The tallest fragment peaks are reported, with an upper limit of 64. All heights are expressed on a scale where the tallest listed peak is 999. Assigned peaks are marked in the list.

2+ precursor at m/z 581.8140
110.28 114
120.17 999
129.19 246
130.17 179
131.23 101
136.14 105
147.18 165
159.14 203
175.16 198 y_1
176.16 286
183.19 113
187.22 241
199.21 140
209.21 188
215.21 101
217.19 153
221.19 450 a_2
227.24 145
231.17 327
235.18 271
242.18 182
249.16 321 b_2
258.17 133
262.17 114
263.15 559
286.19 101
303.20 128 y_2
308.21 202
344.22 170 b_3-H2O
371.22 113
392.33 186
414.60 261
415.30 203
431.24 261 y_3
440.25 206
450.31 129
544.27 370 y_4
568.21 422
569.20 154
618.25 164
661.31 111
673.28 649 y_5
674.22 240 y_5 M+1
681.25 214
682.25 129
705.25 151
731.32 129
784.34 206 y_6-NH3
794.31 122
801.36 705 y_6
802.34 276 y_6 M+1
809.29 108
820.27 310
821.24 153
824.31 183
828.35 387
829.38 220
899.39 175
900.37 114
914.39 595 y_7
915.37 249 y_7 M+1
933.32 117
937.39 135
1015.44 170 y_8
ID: FTLQELQQR
Confidence: 99%
Calculated monoisotopic mass: 1161.6142 Da | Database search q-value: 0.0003 | Source protein: GH01794p (Rcd5, Q9VZJ3) | Position in protein: 278-286 | Protein's organism: Drosophila melanogaster | Observed mass: 1161.613 Da | Residues the ladder does not order: none

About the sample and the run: The study's record names Drosophila melanogaster and Homo sapiens. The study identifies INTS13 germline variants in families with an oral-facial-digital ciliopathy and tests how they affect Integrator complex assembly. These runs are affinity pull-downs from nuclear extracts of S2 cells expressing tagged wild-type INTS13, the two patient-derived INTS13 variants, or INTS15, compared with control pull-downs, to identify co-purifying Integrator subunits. Nuclear extracts, anti-FLAG agarose immunoprecipitation, S-Trap digestion with trypsin; nanoLC-MS/MS on C18 PepMap column, Orbitrap Fusion, positive mode top-speed DDA with ion-trap CID MS/MS, label free. The sample: strain: S2. Cleavage enzyme: trypsin. Measurements were performed with Orbitrap Fusion as the instrument. Expect fragment mass errors of up to 0.5 m/z.